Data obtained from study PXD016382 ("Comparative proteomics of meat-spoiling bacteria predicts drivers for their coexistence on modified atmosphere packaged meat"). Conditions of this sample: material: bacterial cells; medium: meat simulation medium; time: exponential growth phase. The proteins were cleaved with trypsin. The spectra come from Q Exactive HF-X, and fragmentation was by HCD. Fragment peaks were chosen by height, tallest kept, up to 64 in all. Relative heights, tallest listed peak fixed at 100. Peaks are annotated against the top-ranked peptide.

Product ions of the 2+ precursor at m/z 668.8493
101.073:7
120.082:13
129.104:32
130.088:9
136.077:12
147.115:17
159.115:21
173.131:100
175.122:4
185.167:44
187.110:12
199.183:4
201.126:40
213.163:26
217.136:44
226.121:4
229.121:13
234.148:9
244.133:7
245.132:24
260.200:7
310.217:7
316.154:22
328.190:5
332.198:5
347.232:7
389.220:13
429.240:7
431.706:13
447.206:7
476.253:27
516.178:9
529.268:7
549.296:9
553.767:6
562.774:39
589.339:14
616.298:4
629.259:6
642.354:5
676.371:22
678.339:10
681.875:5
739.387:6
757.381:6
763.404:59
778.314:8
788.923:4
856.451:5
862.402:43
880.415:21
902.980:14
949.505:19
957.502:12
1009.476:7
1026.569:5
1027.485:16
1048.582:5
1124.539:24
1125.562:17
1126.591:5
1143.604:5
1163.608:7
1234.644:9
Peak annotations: y1 = 147.115, y2 = 234.148, y3 = 347.232, y5 = 549.296, y6 = 678.339, y7 = 880.415, y8 = 1027.485, y9 = 1124.539, y9^2+ = 562.774, b2 = 213.163, b3 = 310.217, y1-H2O = 129.104, y1-NH3 = 130.088, y7-H2O = 862.402, y7-H2O^2+ = 431.706, y8-H2O = 1009.476, y9-H2O^2+ = 553.767, a2 = 185.167, int. SDI = 316.154, int. PFW[Oxidation] = 447.206, int. PFW[Oxidation]ESD = 778.314, Imm-F = 120.082
Best match: VLPFW[Oxidation]ESDISK
Confidence: 90%
Runners-up: none close
Chemical formula: C63H93N13O19; Monoisotopic mass: 1335.6711 Da; Mass error: +9.7 ppm; Backbone bonds with an ion: 8 of 10; Measured neutral mass: 1335.684 Da; Order not shown by the fragments: V1-L2, S7-D8